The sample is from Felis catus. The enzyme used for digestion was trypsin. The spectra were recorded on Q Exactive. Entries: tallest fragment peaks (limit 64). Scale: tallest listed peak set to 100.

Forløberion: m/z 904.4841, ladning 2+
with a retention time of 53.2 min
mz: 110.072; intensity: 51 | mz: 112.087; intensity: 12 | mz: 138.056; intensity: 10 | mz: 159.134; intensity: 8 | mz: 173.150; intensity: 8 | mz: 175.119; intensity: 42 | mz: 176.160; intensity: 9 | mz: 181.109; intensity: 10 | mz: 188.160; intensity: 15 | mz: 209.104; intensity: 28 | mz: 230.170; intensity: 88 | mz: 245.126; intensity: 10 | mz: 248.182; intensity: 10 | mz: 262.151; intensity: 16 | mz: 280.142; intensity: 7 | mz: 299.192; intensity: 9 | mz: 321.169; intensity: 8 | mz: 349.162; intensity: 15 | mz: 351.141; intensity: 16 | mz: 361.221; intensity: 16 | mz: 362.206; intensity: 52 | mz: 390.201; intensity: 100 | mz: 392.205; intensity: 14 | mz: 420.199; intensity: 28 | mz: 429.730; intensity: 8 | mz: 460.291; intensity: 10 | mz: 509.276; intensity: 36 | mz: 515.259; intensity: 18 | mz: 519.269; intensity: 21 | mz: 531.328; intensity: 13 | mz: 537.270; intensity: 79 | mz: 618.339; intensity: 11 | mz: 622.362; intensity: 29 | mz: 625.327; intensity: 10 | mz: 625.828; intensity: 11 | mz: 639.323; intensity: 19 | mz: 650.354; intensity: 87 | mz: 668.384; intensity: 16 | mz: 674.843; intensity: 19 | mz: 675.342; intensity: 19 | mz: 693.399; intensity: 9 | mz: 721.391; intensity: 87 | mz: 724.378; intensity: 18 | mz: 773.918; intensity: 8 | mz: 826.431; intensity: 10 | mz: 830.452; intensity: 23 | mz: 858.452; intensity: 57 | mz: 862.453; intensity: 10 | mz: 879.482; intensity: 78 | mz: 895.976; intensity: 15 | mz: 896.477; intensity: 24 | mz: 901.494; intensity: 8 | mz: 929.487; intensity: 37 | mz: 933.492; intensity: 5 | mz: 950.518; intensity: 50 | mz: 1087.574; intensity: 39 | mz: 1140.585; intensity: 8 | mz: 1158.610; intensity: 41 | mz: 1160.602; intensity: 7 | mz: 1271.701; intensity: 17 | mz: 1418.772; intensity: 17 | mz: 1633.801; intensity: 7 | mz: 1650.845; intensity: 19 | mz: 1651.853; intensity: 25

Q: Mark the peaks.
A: 110.072 immonium H, 112.087 immonium R-NH3, 175.119 y1, 181.109 int(AH-CO), 209.104 int(AH), 230.170 tag ion, 245.126 y2-NH3, 262.151 y2, 280.142 int(AHA), 349.162 int(PNH), 361.221 y3, 362.206 a1, 390.201 b1, 420.199 int(HAPN), 460.291 y4, 509.276 a2, 519.269 int(PNHAV), 531.328 y5, 537.270 b2, 618.339 int(PNHAVV), 622.362 a3, 639.323 b9²⁺, 650.354 b3, 668.384 y6, 674.843 b10²⁺, 675.342 b10²⁺ isotope, 693.399 a4, 721.391 b4, 724.378 b11²⁺, 773.918 b12²⁺, 830.452 a5, 858.452 b5, 862.453 y8-NH3, 879.482 y8, 895.976 precursor-NH3²⁺, 896.477 precursor-NH3²⁺ isotope, 901.494 a6, 929.487 b6, 933.492 y9-NH3, 950.518 y9, 1087.574 y10, 1140.585 b8, 1158.610 y11, 1271.701 y12, 1418.772 y13

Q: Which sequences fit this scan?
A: [TMT6plex]-C[Carbamidomethyl]FLAHAPNHAVVSR, probability 99%

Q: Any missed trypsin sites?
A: No.

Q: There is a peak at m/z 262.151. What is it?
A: The signal at m/z 262.151 corresponds to y2, namely the last 2 residues (SR), charge 1+.

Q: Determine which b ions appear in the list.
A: b1, b2, b3, b4, b5, b6, b8, b9, b10, b11 and b12.

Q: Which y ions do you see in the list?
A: y1, y2, y3, y4, y5, y6, y8, y9, y10, y11, y12 and y13.